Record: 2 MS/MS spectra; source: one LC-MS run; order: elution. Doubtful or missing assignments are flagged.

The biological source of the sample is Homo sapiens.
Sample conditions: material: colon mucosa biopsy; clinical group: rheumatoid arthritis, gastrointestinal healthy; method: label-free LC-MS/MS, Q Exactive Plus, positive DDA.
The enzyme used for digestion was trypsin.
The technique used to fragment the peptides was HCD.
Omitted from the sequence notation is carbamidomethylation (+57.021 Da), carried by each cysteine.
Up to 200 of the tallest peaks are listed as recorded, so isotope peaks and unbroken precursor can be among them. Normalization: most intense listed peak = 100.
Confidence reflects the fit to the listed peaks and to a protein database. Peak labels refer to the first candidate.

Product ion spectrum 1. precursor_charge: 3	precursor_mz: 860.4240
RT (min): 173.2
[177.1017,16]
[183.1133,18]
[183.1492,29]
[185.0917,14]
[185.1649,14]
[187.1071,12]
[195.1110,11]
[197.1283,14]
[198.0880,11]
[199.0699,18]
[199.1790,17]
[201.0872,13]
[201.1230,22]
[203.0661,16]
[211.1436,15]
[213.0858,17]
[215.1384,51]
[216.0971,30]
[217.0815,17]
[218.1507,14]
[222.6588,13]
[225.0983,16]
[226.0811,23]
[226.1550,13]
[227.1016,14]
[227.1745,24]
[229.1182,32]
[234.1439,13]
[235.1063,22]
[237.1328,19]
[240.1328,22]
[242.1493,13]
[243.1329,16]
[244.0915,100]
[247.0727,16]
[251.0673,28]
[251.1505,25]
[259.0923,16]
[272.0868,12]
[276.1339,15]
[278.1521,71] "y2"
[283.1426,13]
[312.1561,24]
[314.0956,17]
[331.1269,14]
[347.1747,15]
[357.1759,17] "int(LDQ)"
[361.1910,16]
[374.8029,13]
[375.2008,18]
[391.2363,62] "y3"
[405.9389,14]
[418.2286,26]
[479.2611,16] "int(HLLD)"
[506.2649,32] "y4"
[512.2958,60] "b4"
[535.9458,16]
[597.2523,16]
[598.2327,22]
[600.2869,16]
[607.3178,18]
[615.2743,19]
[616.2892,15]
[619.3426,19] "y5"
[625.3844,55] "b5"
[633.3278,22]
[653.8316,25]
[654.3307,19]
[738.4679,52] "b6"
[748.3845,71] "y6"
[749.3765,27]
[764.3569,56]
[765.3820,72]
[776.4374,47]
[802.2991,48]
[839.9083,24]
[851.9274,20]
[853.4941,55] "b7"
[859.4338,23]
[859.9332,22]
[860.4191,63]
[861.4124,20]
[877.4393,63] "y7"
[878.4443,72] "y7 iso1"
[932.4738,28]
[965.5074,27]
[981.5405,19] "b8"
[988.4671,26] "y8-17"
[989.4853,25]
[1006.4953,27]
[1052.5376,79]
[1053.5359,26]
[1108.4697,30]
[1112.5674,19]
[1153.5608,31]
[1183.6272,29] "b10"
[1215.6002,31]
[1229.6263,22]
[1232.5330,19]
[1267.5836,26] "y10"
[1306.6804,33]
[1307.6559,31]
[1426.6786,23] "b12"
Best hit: KFVHLLDQSDQDFQEELDLMK via the M+1 peak (0.90)
Elemental formula: C114H176N28O38S; Theoretical neutral mass: 2577.2421 Da; Intensity explained: 27%; Order taken from the database: K1-H4, S9-D10, F13-Q14, M20-K21

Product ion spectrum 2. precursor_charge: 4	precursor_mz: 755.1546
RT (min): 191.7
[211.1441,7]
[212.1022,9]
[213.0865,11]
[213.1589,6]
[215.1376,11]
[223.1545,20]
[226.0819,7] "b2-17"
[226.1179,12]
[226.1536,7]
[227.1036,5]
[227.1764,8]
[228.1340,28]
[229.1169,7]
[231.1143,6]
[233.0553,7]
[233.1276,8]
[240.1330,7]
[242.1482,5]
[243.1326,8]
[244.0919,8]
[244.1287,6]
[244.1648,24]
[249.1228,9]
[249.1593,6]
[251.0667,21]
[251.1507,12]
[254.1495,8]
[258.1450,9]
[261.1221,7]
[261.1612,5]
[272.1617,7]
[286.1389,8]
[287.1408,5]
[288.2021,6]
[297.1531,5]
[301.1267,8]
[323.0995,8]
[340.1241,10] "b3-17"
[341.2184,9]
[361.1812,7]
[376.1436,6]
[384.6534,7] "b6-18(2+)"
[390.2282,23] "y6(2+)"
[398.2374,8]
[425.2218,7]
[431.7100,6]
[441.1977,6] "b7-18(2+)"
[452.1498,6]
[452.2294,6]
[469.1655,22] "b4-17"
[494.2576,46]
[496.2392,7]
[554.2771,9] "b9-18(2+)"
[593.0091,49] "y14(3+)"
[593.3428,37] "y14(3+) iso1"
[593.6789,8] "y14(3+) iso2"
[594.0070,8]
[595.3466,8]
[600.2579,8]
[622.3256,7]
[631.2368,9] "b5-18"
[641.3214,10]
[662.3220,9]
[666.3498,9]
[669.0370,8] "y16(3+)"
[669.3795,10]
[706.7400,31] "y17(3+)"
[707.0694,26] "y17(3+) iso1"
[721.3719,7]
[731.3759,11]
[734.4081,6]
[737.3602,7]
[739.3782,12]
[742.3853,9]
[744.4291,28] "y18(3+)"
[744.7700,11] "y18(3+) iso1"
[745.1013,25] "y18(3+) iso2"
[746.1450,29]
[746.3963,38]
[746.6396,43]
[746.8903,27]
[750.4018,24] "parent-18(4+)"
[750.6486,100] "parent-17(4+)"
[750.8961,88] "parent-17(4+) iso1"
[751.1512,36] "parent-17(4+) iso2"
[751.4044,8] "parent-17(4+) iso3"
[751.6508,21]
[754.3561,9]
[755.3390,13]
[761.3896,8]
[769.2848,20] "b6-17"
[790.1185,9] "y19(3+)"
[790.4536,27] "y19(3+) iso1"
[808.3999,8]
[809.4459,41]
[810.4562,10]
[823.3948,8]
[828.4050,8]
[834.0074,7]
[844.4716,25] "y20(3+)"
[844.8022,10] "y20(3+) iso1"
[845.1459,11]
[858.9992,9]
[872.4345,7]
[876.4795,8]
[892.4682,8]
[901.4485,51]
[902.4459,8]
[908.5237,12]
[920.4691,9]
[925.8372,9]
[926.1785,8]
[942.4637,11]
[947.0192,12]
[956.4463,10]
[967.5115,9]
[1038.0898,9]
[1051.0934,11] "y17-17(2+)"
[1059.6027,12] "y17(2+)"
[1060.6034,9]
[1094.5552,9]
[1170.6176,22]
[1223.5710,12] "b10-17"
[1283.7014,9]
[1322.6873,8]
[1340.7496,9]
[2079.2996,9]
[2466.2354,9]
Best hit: QNNEYHILLDIKTRLEQEIATYRR via the M+1 peak (0.80); Q[+0.9840]NNEYHILLDIKTRLEQEIATYRR (0.05)